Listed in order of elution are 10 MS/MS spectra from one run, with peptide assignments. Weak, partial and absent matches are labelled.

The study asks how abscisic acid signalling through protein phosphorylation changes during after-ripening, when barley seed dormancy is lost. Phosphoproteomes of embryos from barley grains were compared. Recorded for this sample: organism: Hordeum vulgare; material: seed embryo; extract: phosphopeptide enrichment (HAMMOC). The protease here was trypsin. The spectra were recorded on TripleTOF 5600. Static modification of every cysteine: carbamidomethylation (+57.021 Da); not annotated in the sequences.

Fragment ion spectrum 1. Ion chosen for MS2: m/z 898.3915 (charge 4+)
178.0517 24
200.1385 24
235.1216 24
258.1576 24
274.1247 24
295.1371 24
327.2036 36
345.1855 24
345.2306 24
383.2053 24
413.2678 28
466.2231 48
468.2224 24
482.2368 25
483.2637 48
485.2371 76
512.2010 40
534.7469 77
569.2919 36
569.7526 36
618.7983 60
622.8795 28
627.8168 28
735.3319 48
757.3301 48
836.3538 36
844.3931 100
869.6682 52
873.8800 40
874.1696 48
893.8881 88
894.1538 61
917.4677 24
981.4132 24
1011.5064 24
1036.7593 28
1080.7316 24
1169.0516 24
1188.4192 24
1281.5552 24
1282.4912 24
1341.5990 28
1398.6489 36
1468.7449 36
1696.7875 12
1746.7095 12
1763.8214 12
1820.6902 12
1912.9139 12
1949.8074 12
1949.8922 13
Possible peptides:
- RGGVDNASSHSSVSGATDSFSGLNLDKDDDSSPT(+79.97)K (uncertain)
- RGGVDNASSHSSVSGATDSFSGLNLDKDDDSS(+79.97)PTK (outside chance)
Precursor neutral mass: 3589.537 Da
Ion assignments for the first candidate: y3-H3PO4+ 327.20, b5-NH3+ 468.22, b5+ 485.24, y4+ 512.20, b11++ 534.75, b12-NH3++ 569.75, b13-H2O++ 618.80, b16++ 735.33, y15++ 836.35, b9+ 844.39, parent-H3PO4++++ 873.88, parent-H2O++++ 893.89, parent-NH3++++ 894.15, y11-H2O+ 1282.49, b14+ 1341.60, b15+ 1398.65

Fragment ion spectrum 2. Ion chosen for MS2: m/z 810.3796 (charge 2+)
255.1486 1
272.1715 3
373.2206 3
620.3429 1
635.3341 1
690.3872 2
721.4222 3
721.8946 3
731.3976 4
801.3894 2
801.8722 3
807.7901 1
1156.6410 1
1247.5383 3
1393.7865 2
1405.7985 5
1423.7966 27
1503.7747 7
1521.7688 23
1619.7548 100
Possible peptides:
- ALT(+79.97)RLSS(+79.97)SSALTPR (uncertain)
- ALT(+79.97)RLS(+79.97)SSSALTPR (outside chance)
- ALT(+79.97)RLSSSS(+79.97)ALTPR (outside chance)
- ALT(+79.97)RLSSS(+79.97)SALTPR (outside chance)
Precursor neutral mass: 1618.745 Da
Ion assignments for the first candidate: y2-NH3+ 255.15, y2+ 272.17, y3+ 373.22, b5+ 635.33, y7+ 731.40, parent-H2O++ 801.39, parent-NH3++ 801.87, y11-H3PO4+ 1156.64, b11+ 1247.54, parent+ 1619.75

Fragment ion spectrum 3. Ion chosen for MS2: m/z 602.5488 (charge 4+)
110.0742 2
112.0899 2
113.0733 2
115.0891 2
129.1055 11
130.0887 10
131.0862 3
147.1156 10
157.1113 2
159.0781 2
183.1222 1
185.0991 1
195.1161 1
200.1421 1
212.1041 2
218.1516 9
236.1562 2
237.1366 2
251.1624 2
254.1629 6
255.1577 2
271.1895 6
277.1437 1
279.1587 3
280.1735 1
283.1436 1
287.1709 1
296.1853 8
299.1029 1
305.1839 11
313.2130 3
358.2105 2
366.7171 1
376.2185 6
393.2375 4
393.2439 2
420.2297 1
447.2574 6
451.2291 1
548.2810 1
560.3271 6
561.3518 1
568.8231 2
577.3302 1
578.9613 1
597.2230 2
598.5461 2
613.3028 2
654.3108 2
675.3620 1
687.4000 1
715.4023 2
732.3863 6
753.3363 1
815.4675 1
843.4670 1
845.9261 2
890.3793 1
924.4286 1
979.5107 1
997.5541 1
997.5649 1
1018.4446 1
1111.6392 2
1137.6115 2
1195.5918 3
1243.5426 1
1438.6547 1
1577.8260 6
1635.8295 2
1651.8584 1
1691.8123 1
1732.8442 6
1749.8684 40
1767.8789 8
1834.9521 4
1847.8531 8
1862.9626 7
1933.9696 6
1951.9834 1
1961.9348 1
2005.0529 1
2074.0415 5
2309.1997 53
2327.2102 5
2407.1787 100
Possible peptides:
- RRPPPQQHRPS(+79.97)GGGSGDLAASAK (uncertain)
- RRPPPQQHRPSGGGS(+79.97)GDLAASAK (uncertain)
Precursor neutral mass: 2406.166 Da
Ion assignments for the first candidate: imm H 110.07, y1-NH3+ 130.09, y1+ 147.12, b2++ 157.11, y2-H2O+ 200.14, y2+ 218.15, b4++ 254.16, y3-H2O+ 287.17, b2-NH3+ 296.19, y3+ 305.18, b2+ 313.21, y4-H2O+ 358.21, b6++ 366.72, y4+ 376.22, b3-NH3+ 393.24, PPPQ internal 420.23, y5+ 447.26, b9-NH3++ 568.82, b9++ 577.33, b18+++ 654.31, y7+ 675.36, b6-NH3+ 715.40, y8+ 732.39, b7-NH3+ 843.47, b17++ 924.43, b8+ 997.55, b15-H3PO4+ 1577.83, b16+ 1732.84, b17-H3PO4+ 1749.87, b17+ 1847.85, b18-H3PO4+ 1862.96, b19-H3PO4+ 1933.97, b20-H3PO4+ 2005.05, parent+ 2407.18

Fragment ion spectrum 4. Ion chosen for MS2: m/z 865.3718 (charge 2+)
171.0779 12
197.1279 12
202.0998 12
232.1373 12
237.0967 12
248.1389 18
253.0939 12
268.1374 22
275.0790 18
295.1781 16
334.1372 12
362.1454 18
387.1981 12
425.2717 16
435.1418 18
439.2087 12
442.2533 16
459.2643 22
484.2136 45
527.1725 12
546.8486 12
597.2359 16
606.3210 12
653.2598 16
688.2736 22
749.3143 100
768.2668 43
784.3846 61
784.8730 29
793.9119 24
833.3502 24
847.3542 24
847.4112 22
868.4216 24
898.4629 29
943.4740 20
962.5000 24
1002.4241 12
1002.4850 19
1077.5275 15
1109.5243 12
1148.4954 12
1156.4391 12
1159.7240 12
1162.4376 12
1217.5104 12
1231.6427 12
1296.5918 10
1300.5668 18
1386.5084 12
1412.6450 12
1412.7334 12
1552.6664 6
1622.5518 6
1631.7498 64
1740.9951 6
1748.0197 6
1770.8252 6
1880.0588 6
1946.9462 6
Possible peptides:
- (-17.03)-QRS(+79.97)FADM(+15.99)LQDNLGR (probable)
Molecular formula: C68H109N22O27PS | Calculated monoisotopic mass: 1728.7291 Da | Precursor neutral mass: 1728.729 Da
Ion assignments: y2+ 232.14, b2+ 268.14, b3+ 435.14, y4+ 459.26, b6+ 768.27, y8-CH4SO+ 898.46, b9+ 1156.44

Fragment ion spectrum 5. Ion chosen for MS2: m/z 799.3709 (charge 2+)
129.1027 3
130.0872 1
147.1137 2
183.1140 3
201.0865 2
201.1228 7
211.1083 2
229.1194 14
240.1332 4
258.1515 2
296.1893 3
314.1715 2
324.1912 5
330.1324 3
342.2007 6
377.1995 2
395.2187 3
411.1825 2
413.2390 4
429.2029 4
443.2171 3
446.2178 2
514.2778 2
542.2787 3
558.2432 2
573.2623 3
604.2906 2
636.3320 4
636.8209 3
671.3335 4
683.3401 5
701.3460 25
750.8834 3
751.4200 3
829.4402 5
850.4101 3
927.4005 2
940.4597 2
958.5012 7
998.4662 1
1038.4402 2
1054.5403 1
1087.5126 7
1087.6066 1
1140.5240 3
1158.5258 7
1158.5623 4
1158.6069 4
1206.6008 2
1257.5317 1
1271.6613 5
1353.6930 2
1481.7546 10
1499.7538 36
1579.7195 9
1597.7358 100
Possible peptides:
- EVIAEEKPSAS(+79.97)TEK (probable)
Molecular formula: C64H109N16O29P | Calculated monoisotopic mass: 1596.7284 Da | Precursor neutral mass: 1596.727 Da
Ion assignments: y1-H2O+ 129.10, y1-NH3+ 130.09, y1+ 147.11, a2+ 201.12, b2-H2O+ 211.11, b2+ 229.12, IAE internal 314.17, b3-H2O+ 324.19, b3+ 342.20, y3+ 377.20, b4+ 413.24, y4-H3PO4+ 446.22, b5+ 542.28, y6-H3PO4+ 604.29, y12-H3PO4++ 636.33, b6+ 671.33, y7-H3PO4+ 701.35, y8-H3PO4+ 829.44, y8+ 927.40, y9-H3PO4+ 958.50, y9-H2O+ 1038.44, b10+ 1054.54, y10-H3PO4+ 1087.51, y11-H3PO4+ 1158.56, y12-H3PO4+ 1271.66, parent+ 1597.74

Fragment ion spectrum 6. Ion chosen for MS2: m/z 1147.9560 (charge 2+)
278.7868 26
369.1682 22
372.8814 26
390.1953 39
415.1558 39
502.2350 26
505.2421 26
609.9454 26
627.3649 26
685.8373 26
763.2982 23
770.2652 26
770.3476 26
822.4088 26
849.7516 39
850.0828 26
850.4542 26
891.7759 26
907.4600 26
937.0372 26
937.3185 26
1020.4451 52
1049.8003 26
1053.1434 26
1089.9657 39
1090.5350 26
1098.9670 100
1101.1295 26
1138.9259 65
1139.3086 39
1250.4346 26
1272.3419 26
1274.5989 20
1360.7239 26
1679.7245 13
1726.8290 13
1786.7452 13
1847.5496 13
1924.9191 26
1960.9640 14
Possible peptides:
- (-17.03)-QSSFS(+79.97)GLFQDDSYQHDTNR (outside chance)
- (-17.03)-QS(+79.97)SFSGLFQDDSYQHDTNR (outside chance)
- (-17.03)-QSS(+79.97)FSGLFQDDSYQHDTNR (outside chance)
Precursor neutral mass: 2293.897 Da
Ion assignments for the first candidate: b4-H2O+ 415.16, y4+ 505.24, b7+ 770.27, y6+ 770.35, y8+ 1020.45, parent-H3PO4++ 1098.97, parent-H2O++ 1138.93

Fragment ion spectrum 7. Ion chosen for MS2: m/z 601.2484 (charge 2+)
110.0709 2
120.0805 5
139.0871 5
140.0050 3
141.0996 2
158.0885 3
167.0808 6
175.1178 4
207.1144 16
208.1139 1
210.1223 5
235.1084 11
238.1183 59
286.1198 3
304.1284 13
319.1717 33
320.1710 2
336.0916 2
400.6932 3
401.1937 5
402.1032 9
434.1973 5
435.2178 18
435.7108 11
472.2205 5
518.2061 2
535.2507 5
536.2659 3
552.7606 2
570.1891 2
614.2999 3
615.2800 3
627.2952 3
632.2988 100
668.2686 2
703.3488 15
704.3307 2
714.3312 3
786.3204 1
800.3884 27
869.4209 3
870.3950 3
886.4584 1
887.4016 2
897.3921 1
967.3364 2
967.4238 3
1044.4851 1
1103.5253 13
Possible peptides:
- SFS(+79.97)PAPTDSGR (probable)
Molecular formula: C47H73N14O21P | Calculated monoisotopic mass: 1200.4812 Da | Precursor neutral mass: 1200.482 Da
Ion assignments: imm F 120.08, y1+ 175.12, a2+ 207.11, b2+ 235.11, b3-H3PO4+ 304.13, y3+ 319.17, y8++ 400.69, b3+ 402.10, y4+ 434.20, y9-H3PO4++ 435.22, b5-H3PO4+ 472.22, y5+ 535.25, b5+ 570.19, y6-H2O+ 614.30, y6-NH3+ 615.28, y6+ 632.30, y7+ 703.35, y8+ 800.39, y9-H3PO4+ 869.42

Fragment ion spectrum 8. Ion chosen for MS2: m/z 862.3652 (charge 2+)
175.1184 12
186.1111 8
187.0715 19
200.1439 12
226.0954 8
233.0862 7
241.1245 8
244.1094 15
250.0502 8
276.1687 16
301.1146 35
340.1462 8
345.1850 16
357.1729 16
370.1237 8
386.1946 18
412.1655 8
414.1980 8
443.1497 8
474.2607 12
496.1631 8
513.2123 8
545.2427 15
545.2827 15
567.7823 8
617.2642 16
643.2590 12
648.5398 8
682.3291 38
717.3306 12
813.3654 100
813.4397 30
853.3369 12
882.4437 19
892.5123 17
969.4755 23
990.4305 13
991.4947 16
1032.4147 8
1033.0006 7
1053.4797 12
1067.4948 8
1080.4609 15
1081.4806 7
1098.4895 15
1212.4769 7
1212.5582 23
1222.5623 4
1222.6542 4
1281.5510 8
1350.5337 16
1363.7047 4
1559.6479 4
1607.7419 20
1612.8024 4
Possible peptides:
- GENINESSIHAES(+79.97)TR (probable)
- GENINESSIHAEST(+79.97)R (outside chance)
Molecular formula: C65H107N22O31P | Calculated monoisotopic mass: 1722.7210 Da | Precursor neutral mass: 1722.716 Da
Ion assignments for the first candidate: y1+ 175.12, b2+ 187.07, y2+ 276.17, b3+ 301.11, y3-H3PO4+ 345.19, b4+ 414.20, y6-H3PO4+ 682.33, y8-H3PO4+ 882.44, y9-H3PO4+ 969.48, b10+ 1081.48, y11-H3PO4+ 1212.56, b12+ 1281.55

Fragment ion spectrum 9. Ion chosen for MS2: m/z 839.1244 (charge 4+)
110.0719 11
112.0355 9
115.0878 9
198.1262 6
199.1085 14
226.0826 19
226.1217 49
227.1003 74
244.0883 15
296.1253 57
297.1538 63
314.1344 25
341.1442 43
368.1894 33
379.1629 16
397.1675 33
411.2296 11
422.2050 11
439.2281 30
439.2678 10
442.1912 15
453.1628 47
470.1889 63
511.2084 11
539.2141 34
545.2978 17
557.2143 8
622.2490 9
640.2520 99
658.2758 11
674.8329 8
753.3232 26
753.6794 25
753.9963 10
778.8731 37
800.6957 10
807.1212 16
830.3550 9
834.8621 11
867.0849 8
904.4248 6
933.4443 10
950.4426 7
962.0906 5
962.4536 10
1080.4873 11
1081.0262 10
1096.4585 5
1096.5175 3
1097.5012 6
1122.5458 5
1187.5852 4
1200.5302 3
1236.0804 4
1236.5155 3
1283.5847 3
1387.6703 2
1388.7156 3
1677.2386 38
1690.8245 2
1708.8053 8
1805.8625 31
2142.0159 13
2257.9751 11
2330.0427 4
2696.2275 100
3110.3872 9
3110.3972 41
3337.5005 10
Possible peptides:
- (+42.01)-SNPESTPQAAAPSTS(+79.97)PPSHAGHTHTHTPLCR (favoured)
- (+42.01)-SNPESTPQAAAPS(+79.97)TSPPSHAGHTHTHTPLCR (outside chance)
- (+42.01)-SNPESTPQAAAPST(+79.97)SPPSHAGHTHTHTPLCR (outside chance)
Precursor neutral mass: 3352.468 Da
Ion assignments for the first candidate: imm H 110.07, TP internal 199.11, b2-H2O+ 226.08, PE internal 227.10, b2+ 244.09, PES-H2O internal 296.13, PQA internal 297.15, PES internal 314.13, b3+ 341.14, PQAA internal 368.19, PQAAA internal 439.23, a4+ 442.19, b4-NH3+ 453.16, b4+ 470.19, b5-H2O+ 539.21, b5+ 557.21, b6-H2O+ 640.25, b6+ 658.28, y20+++ 753.32, y22+++ 800.70, parent-NH3++++ 834.86, y27+++ 962.09, y9+ 1122.55, y22++ 1200.53, y12+ 1387.67, parent++ 1677.24, y15-H2O+ 1690.82, y15+ 1708.81, y16+ 1805.86, y20+ 2257.98, y25+ 2696.23, y29+ 3110.39

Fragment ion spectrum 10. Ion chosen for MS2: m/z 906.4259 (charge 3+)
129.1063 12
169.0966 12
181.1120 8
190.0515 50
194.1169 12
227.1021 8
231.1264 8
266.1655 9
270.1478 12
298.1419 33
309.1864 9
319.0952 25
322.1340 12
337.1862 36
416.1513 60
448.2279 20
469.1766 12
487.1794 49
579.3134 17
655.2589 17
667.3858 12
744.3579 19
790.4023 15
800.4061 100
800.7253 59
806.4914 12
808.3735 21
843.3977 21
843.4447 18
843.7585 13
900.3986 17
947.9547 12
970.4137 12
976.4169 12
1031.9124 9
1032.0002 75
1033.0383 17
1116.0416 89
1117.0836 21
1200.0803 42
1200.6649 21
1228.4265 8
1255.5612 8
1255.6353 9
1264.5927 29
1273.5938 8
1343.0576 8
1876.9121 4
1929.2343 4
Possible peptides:
- (+42.01)-M(+15.99)EPAPAPAPATASPDPAPRS(+79.97)PAPSPAK (uncertain)
- (+42.01)-M(+15.99)EPAPAPAPATASPDPAPRSPAPS(+79.97)PAK (outside chance)
Precursor neutral mass: 2716.256 Da
Ion assignments for the first candidate: PA internal 169.10, b1+ 190.05, EP internal 227.10, EPA internal 298.14, b2+ 319.10, PAPA internal 337.19, b3+ 416.15, b4-H2O+ 469.18, b4+ 487.18, y12-H3PO4++ 579.31, y7+ 667.39, y19++ 947.95, y21++ 1032.00, y23++ 1116.04, y25++ 1200.08, y12+ 1255.64, y26++ 1264.59, y19-H2O+ 1876.91